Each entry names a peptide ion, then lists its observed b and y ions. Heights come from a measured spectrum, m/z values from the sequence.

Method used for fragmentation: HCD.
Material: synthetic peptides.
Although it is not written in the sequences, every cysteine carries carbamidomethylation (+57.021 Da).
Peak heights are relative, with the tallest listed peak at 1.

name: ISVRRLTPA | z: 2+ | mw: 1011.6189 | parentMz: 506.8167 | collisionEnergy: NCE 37
187.1077	1.000 (y(2))
201.1234	0.100 (b(2))
288.1554	0.060 (y(3))
306.7007	0.190 (b(5)^2)
363.2427	0.040 (b(6)^2)
406.7587	0.070 (y(7)^2)
413.7665	0.090 (b(7)^2)
450.2747	0.100 (y(8)^2)
456.2929	0.060 (b(4))
462.2929	0.060 (b(8)^2)
557.3406	0.050 (y(5))

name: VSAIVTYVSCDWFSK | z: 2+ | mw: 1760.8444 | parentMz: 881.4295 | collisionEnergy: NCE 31
147.1128	0.093 (y(1))
187.1077	0.185 (b(2))
234.1448	0.333 (y(2))
258.1448	0.759 (b(3))
371.2289	0.871 (b(4))
381.2133	0.426 (y(3))
470.2973	0.111 (b(5))
567.2925	0.593 (y(4))
571.3450	0.037 (b(6))
682.3195	0.222 (y(5))
734.4083	0.037 (b(7))
842.3502	0.241 (y(6))
929.3822	0.907 (y(7))
1028.4506	0.648 (y(8))
1191.5139	0.519 (y(9))
1292.5616	1.000 (y(10))
1391.6300	0.500 (y(11))
1504.7141	0.037 (y(12))
1575.7512	0.037 (y(13))

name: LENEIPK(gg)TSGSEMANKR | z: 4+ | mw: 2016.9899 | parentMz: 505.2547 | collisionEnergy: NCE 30
175.1190	0.080 (y(1))
243.1339	0.210 (b(2))
310.1709	0.090 (y(5)^2)
357.1768	0.200 (b(3))
417.2568	0.070 (y(3))
418.2082	0.030 (y(7)^2)
446.7189	0.100 (y(8)^2)
473.9052	0.950 (y(12)^3)
486.2195	0.260 (b(4))
488.2939	0.150 (y(4))
490.2349	0.210 (y(9)^2)
511.5998	0.070 (y(13)^3)
540.7587	0.340 (y(10)^2)
554.6140	0.040 (y(14)^3)
599.3035	0.070 (b(5))
619.3344	0.130 (y(5))
661.8277	0.130 (y(11)^2)
710.3541	1.000 (y(12)^2)
748.3770	0.070 (y(6))
766.8961	0.110 (y(13)^2)
801.3774	0.090 (b(14)^2)
831.4174	0.030 (y(14)^2)
892.4305	0.060 (y(8))
979.4626	0.040 (y(9))
1080.5103	0.090 (y(10))

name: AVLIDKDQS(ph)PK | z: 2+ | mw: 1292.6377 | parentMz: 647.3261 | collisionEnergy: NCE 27
147.1128	0.020 (y(1))
171.1128	0.510 (b(2))
244.1656	0.380 (y(2))
284.1969	0.760 (b(3))
397.2809	0.120 (b(4))
411.1639	0.070 (y(3))
449.1893	0.070 (y(7)^2)
505.7314	0.260 (y(8)^2)
512.3079	0.070 (b(5))
539.2225	0.100 (y(4))
562.2734	1.000 (y(9)^2)
611.8076	0.120 (y(10)^2)
640.4028	0.020 (b(6))
654.2495	0.150 (y(5))
755.4298	0.240 (b(7))
782.3444	0.220 (y(6))
883.4883	0.040 (b(8))
897.3713	0.740 (y(7))
1010.4554	0.510 (y(8))
1123.5394	0.330 (y(9))

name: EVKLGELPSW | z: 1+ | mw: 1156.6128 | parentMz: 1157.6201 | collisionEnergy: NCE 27
292.1292	0.020 (y(2))
357.2133	0.060 (b(3))
389.1819	0.320 (y(3))
470.2973	0.220 (b(4))
502.2660	0.160 (y(4))
527.3188	0.070 (b(5))
656.3614	0.280 (b(6))
769.4454	1.000 (b(7))
801.4141	0.130 (y(7))
866.4982	0.060 (b(8))
929.5091	0.190 (y(8))
953.5302	0.100 (b(9))
1028.5775	0.060 (y(9))

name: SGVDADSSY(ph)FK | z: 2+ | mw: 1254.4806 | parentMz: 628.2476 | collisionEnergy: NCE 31
145.0608	0.140 (b(2))
147.1128	0.090 (y(1))
244.1292	0.220 (b(3))
294.1812	0.100 (y(2))
359.1561	0.170 (b(4))
430.1932	0.050 (b(5))
537.2109	0.120 (y(3))
545.2202	0.010 (b(6))
624.2429	0.160 (y(4))
711.2750	0.490 (y(5))
826.3019	0.540 (y(6))
897.3390	0.520 (y(7))
1012.3659	1.000 (y(8))
1111.4343	0.040 (y(9))
1168.4558	0.010 (y(10))